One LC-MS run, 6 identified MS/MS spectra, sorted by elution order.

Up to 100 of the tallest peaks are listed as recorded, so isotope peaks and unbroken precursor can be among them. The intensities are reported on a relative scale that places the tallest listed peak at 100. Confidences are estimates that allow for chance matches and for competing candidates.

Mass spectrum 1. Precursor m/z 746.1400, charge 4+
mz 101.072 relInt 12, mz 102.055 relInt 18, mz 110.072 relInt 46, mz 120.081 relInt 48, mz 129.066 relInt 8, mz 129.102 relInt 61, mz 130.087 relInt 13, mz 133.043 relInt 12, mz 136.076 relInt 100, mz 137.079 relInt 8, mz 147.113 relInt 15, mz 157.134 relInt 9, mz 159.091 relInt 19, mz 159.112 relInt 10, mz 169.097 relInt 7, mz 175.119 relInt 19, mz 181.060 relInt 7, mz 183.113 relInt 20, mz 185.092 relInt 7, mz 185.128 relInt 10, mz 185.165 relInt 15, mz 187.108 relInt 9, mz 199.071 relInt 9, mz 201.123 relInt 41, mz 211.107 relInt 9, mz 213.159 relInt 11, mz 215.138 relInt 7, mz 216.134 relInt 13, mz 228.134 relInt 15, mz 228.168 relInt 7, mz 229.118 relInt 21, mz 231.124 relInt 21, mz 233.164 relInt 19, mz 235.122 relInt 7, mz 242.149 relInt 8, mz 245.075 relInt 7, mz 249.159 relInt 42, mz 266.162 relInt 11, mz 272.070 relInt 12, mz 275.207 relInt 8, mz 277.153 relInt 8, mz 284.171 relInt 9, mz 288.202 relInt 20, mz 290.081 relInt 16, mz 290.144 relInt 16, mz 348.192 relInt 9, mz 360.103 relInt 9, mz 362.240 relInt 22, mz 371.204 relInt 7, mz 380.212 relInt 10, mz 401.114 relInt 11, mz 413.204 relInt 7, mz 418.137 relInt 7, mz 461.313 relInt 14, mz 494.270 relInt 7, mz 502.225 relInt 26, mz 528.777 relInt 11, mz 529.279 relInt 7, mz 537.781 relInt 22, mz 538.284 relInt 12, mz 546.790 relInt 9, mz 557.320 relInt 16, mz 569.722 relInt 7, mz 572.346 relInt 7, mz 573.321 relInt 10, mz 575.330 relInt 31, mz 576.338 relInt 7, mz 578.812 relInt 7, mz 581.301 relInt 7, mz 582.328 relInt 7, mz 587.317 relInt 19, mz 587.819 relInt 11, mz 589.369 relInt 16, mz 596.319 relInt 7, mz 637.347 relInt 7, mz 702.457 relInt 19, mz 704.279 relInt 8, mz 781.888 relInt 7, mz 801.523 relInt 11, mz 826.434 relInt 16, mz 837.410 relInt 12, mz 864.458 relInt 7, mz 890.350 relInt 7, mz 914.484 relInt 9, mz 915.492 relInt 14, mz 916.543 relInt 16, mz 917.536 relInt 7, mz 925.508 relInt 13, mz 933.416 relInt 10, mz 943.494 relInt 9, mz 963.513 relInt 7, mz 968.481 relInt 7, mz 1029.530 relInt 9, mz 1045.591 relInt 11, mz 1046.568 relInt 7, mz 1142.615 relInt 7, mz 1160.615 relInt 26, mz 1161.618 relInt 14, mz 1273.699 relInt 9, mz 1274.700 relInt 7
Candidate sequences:
1. EVVKHPSVESVVQC[Carbamidomethyl]EIDEDVIQVSKK via the M+1 peak (0.90)
Modified residues: carbamidomethylation on C14; Bonds covered: 15 of 25; Residues whose order the peaks leave open: E1-V2, V3-S10, V12-Q13, C14-E15
Peak annotations:
mz,ion
147.113,y1
275.207,y2
362.240,y3
461.313,y4
589.369,y5
702.457,y6
801.523,y7
916.543,y8
1045.591,y9
1160.615,y10
1273.699,y11
637.347,y11^2+
781.888,y13^2+
229.118,b2
546.790,b10^2+
596.319,b11^2+
968.481,b17^2+
129.102,y1-18
130.087,y1-17
572.346,y5-17
1142.615,y10-18
837.410,y14-17^2+
211.107,b2-18
575.330,b5-18
380.212,b7-18^2+
494.270,b9-18^2+
537.781,b10-18^2+
587.317,b11-18^2+
102.055,a1
201.123,a2
360.103,DED internal
413.204,PSVE internal
418.137,QC[Carbamidomethyl]E internal
101.072,imm. Q
110.072,imm. H
133.043,imm. C(cam)
538.284,b10-18^2+ M+1
576.338,b5-18 M+1
587.819,b11-18^2+ M+1
1161.618,y10 M+1
1274.700,y11 M+1

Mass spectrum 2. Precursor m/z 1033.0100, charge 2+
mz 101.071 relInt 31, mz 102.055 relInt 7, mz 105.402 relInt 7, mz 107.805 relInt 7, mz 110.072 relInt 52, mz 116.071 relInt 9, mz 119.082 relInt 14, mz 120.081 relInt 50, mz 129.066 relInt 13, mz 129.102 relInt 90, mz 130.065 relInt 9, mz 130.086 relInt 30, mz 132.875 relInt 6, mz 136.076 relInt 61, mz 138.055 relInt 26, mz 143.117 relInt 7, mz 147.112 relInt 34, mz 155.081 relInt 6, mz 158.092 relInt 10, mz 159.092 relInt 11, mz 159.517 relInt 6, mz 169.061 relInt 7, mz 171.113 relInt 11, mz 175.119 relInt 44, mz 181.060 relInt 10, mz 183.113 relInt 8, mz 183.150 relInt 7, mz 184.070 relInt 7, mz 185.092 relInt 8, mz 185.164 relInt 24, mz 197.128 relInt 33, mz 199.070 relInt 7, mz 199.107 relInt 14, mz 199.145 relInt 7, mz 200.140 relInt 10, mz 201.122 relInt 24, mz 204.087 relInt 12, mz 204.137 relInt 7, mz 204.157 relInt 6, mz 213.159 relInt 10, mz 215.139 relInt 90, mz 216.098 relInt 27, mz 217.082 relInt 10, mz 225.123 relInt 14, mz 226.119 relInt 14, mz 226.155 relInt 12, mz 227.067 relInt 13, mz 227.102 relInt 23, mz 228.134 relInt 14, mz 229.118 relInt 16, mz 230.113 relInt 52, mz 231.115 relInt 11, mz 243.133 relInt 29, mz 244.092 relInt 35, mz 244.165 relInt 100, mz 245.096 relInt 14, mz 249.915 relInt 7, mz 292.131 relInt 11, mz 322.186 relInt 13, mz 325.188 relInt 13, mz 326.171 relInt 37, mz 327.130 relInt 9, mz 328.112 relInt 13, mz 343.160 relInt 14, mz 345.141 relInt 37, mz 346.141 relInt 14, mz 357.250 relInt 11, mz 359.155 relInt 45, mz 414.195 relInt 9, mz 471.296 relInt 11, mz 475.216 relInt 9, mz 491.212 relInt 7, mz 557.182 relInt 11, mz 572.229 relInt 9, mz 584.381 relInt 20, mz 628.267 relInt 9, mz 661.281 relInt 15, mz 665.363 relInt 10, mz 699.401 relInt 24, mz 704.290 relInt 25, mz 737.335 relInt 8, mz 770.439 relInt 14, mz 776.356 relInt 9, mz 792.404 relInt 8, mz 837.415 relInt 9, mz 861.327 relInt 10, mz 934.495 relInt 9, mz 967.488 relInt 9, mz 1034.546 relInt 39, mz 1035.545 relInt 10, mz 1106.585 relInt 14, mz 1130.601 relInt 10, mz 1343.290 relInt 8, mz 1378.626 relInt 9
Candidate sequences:
1. EITQDTNDITYADLNLPK via the M+1 peak (0.85)
Modified residues: none; Bonds covered: 8 of 17; Residues whose order the peaks leave open: E1-I2, T3-Y11
Peak annotations:
mz,ion
147.112,y1
244.165,y2
357.250,y3
471.296,y4
584.381,y5
699.401,y6
770.439,y7
243.133,b2
129.102,y1-18
130.086,y1-17
226.155,y2-18
1130.601,y10-17
225.123,b2-18
326.171,b3-18
102.055,a1
215.139,a2
325.188,NLP internal
327.130,TQD-18 internal
343.160,NDI internal
345.141,TQD internal
414.195,ADLN internal
101.071,imm. Q
136.076,imm. Y
346.141,TQD internal M+1

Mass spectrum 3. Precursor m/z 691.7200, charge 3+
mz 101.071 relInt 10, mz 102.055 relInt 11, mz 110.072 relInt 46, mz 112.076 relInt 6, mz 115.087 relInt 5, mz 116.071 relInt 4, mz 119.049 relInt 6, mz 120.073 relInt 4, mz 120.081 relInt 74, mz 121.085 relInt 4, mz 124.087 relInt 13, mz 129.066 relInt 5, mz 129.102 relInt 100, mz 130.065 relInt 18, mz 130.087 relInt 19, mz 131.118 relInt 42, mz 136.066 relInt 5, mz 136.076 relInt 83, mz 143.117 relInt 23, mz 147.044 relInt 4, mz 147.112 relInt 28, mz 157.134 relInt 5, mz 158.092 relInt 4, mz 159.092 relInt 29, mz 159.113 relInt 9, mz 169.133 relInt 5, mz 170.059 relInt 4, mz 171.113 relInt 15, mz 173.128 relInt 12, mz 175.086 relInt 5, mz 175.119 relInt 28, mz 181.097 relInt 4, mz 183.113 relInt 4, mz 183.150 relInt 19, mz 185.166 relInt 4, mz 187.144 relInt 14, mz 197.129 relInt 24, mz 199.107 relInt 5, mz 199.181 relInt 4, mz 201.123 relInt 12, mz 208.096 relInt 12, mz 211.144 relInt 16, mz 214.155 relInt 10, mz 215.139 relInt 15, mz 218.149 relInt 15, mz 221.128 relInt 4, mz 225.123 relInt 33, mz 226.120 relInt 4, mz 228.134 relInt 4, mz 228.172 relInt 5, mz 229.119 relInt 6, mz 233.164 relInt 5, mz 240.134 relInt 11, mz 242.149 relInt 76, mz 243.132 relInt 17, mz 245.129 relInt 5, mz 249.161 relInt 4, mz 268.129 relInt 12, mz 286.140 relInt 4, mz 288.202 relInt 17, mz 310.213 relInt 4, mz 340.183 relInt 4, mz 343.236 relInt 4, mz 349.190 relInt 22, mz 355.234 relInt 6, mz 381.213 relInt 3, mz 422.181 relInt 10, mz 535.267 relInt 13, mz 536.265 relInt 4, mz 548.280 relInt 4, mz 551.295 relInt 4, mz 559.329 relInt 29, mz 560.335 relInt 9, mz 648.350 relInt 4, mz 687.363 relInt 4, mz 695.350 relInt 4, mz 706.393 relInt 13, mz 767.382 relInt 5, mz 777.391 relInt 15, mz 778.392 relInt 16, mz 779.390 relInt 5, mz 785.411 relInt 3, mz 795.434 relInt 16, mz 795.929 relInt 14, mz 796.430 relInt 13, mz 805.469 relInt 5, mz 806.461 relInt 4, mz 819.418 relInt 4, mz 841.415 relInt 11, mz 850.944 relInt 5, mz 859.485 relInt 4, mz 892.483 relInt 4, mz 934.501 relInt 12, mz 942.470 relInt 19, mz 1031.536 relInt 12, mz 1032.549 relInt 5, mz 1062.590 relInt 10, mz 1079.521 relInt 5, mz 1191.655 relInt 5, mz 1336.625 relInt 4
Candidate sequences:
1. IQLQPTSIEKEVFPIMAK via the M+1 peak (0.90)
Modified residues: none; Bonds covered: 12 of 17; Residues whose order the peaks leave open: I1-Q2, P5-I8, P14-I15
Peak annotations:
mz,ion
147.112,y1
218.149,y2
349.190,y3
559.329,y5
706.393,y6
805.469,y7
934.501,y8
1062.590,y9
1191.655,y10
795.434,y14^2+
242.149,b2
355.234,b3
129.102,y1-18
130.087,y1-17
201.123,y2-17
850.944,y15-17^2+
225.123,b2-17
214.155,a2
268.129,PTS-18 internal
286.140,PTS internal
101.071,imm. Q
102.055,imm. E
120.081,imm. F
121.085,imm. F M+1
560.335,y5 M+1
795.929,y14^2+ M+1
796.430,y14^2+ M+2

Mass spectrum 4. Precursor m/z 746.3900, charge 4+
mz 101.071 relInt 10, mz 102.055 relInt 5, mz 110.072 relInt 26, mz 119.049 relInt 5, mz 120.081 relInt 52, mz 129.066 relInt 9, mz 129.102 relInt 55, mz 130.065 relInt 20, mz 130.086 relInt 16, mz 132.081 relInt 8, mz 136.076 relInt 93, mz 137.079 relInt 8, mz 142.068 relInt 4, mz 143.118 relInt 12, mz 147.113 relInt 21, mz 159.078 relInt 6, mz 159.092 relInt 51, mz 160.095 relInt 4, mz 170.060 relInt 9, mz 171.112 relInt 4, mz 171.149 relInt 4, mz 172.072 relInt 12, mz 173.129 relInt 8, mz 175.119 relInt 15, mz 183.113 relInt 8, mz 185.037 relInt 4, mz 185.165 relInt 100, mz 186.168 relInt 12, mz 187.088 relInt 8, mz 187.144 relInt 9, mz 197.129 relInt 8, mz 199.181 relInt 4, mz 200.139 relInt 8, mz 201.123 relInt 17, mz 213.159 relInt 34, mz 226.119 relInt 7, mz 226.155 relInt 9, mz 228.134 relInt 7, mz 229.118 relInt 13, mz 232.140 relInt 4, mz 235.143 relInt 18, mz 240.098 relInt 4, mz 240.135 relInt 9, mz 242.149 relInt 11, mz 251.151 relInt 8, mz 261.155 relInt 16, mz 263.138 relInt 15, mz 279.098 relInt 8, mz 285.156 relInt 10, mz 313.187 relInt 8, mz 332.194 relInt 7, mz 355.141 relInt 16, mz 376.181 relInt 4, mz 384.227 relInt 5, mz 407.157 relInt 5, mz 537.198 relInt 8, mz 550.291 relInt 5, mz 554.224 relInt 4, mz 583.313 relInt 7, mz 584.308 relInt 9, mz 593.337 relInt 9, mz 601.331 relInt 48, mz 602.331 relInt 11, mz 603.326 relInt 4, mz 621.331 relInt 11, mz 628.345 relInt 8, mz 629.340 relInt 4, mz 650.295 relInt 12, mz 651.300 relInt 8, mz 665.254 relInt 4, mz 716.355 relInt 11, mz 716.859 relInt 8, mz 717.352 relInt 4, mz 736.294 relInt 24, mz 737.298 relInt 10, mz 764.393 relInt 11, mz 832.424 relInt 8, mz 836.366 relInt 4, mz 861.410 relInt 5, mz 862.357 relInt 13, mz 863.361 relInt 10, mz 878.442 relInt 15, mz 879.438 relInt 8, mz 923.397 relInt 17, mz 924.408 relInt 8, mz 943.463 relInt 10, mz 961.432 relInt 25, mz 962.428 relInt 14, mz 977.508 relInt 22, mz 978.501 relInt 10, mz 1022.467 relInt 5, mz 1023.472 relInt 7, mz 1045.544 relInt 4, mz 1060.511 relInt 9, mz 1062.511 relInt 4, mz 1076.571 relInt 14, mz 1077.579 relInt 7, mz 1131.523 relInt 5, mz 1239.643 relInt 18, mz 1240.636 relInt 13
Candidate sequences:
1. LVEGILHAPDAGWGN[Deamidated]LVYVVNYPKDNK (0.85)
2. LVEGILHAPDAGWGNLVYVVNYPKDNK via the M+1 peak (0.05)
Deamidation and a 13C precursor both add about 1 Da.
Modified residues: deamidation on N15; Bonds covered: 10 of 26; Residues whose order the peaks leave open: L1-V2, E3-V17, P23-K24
Peak annotations (top candidate):
mz,ion
147.113,y1
261.155,y2
376.181,y3
601.331,y5
764.393,y6
878.442,y7
977.508,y8
1076.571,y9
1239.643,y10
213.159,b2
129.102,y1-18
130.086,y1-17
583.313,y5-18
584.308,y5-17
861.410,y7-17
185.165,a2
101.071,AG-28 internal
129.066,AG internal
143.118,GI-28 internal
171.112,GI internal
201.123,VE-28 internal
226.155,PK internal
229.118,VE internal
235.143,VY-28 internal
251.151,LH internal
263.138,VY internal
313.187,VVN internal
102.055,imm. E
110.072,imm. H
136.076,imm. Y
159.092,imm. W
137.079,imm. Y M+1
160.095,imm. W M+1
186.168,a2 M+1
602.331,y5 M+1
879.438,y7 M+1
1077.579,y9 M+1
1240.636,y10 M+1

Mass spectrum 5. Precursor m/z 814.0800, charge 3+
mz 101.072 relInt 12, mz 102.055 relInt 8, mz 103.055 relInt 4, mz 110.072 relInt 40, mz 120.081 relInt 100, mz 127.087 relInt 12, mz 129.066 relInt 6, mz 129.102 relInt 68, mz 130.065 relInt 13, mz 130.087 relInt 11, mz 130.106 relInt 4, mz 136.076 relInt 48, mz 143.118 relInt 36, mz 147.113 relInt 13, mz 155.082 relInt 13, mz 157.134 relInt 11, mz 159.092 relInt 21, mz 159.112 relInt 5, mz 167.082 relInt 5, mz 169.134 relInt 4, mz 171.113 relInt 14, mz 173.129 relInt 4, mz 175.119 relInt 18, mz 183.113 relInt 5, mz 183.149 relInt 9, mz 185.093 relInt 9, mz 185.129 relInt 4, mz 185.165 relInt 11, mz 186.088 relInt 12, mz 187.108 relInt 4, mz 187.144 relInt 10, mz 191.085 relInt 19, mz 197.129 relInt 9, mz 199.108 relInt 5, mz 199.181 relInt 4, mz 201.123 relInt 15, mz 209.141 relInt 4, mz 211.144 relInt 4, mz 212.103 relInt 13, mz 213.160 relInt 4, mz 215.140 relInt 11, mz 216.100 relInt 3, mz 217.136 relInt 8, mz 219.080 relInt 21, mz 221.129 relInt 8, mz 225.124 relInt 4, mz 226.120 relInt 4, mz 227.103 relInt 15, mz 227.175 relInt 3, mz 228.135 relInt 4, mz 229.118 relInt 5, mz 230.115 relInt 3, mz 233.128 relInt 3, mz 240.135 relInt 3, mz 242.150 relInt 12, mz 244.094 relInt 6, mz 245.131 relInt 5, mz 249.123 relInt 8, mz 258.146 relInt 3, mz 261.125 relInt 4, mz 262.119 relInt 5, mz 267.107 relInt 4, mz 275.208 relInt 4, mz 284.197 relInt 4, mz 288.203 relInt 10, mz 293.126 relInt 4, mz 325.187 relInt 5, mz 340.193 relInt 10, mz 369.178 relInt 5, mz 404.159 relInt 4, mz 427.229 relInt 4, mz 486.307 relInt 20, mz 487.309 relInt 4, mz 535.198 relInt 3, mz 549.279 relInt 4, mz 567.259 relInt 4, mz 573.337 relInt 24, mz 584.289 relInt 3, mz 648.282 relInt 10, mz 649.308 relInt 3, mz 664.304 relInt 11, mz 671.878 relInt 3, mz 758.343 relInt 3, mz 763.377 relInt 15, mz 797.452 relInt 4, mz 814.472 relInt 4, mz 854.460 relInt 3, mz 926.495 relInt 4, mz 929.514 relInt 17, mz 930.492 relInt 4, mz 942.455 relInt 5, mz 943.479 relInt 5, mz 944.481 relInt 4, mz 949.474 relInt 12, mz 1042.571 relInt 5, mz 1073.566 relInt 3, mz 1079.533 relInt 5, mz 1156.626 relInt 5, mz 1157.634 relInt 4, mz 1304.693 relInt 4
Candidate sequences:
1. M[Oxidation]AGQMLLQTFFNIDQISPNKK (0.98)
Modified residues: oxidation on M1; Bonds covered: 11 of 20; Residues whose order the peaks leave open: M1-A2, G3-Q4, L7-F11, D14-I16, P18-N19
Peak annotations:
mz,ion
147.113,y1
275.208,y2
486.307,y4
573.337,y5
929.514,y8
1042.571,y9
1156.626,y10
219.080,b2
404.159,b4
535.198,b5
648.282,b6
129.102,y1-18
130.087,y1-17
797.452,y7-17
155.082,b2-64
212.103,b3-64
584.289,b6-64
191.085,a2
427.229,SPNK internal
101.072,imm. Q
120.081,imm. F
130.106,y1-18 M+1
487.309,y4 M+1
1157.634,y10 M+1

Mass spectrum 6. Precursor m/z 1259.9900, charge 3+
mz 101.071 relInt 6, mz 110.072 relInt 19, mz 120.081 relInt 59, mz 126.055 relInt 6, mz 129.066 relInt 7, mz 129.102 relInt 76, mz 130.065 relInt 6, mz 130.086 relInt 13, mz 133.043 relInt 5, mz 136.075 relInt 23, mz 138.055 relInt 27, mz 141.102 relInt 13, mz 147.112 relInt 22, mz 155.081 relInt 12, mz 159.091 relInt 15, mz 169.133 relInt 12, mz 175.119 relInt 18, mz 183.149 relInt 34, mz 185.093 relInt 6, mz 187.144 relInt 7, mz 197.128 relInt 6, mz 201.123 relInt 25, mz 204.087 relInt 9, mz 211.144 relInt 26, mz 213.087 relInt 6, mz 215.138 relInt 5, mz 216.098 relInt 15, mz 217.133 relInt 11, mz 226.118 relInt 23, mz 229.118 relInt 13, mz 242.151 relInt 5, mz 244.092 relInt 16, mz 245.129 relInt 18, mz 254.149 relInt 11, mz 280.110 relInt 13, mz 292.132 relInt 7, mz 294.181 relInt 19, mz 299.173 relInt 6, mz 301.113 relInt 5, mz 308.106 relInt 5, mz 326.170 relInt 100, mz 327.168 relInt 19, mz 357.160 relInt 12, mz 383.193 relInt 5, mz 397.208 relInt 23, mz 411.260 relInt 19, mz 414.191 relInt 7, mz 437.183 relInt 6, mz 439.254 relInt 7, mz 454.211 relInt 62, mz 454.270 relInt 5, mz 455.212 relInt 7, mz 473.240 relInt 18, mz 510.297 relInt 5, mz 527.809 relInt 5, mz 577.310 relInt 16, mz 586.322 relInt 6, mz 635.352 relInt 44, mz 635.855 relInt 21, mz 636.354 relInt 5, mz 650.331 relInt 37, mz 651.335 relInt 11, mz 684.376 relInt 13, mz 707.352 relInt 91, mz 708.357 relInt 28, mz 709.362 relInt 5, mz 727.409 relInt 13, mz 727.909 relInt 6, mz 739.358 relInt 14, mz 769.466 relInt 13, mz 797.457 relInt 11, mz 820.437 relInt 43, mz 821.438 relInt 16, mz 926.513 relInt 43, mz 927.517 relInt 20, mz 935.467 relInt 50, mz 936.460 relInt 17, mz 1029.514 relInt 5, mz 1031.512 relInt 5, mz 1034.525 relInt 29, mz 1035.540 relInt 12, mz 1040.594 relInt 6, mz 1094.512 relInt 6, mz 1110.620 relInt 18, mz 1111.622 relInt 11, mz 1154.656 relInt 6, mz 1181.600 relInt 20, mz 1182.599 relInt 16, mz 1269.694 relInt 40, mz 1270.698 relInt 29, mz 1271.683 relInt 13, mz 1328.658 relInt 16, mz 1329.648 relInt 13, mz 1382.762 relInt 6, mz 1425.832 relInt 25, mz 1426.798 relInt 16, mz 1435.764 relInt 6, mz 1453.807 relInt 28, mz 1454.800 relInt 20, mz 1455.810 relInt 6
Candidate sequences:
1. TNKPSRLPFLDIAPLDIGGADQEFFVDIGPVC[Carbamidomethyl]FK via the M+1 peak (0.90)
Modified residues: carbamidomethylation on C32; Bonds covered: 17 of 33; Residues whose order the peaks leave open: T1-N2, K3-R6, P8-L10, P14-E23, P30-V31
Peak annotations:
mz,ion
147.112,y1
294.181,y2
454.211,y3
650.331,y5
707.352,y6
820.437,y7
935.467,y8
1034.525,y9
1181.600,y10
1328.658,y11
216.098,b2
684.376,b6
797.457,b7
1154.656,b10
1269.694,b11
635.352,b11^2+
1382.762,b12
1453.807,b13
727.409,b13^2+
129.102,y1-18
130.086,y1-17
437.183,y3-17
327.168,b3-17
769.466,a7
129.066,GA internal
155.081,GP internal
169.133,PV-28 internal
183.149,LP-28 internal
185.093,PS internal
197.128,PV internal
201.123,LD-28 internal
211.144,LP internal
217.133,PF-28 internal
229.118,LD internal
244.092,DQ internal
245.129,PF internal
254.149,GPV internal
280.110,C[Carbamidomethyl]F-28 internal
299.173,IGGA internal
301.113,GGAD internal
308.106,C[Carbamidomethyl]F internal
326.170,PLD internal
357.160,PVC[Carbamidomethyl] internal
383.193,DIGP internal
397.208,DIAP internal
439.254,PLDI internal
473.240,PFLD internal
586.322,PFLDI internal
101.071,imm. Q
120.081,imm. F
133.043,imm. C(cam)
455.212,y3 M+1
635.855,b11^2+ M+1
636.354,b11^2+ M+2
651.335,y5 M+1
708.357,y6 M+1
709.362,y6 M+2
727.909,b13^2+ M+1
821.438,y7 M+1
1182.599,y10 M+1
1270.698,b11 M+1
1454.800,b13 M+1
1455.810,b13 M+2

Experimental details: Biological source: Homo sapiens. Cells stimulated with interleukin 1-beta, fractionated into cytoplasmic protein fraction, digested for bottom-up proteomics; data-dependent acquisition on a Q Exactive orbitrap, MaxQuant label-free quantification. Recorded for this sample: material: primary fibroblasts; treatment: interleukin 1-beta; extract: cytoplasmic fraction; method: Q Exactive, data-dependent, label-free. The peptides result from digestion with trypsin. Fragment ions were generated by HCD.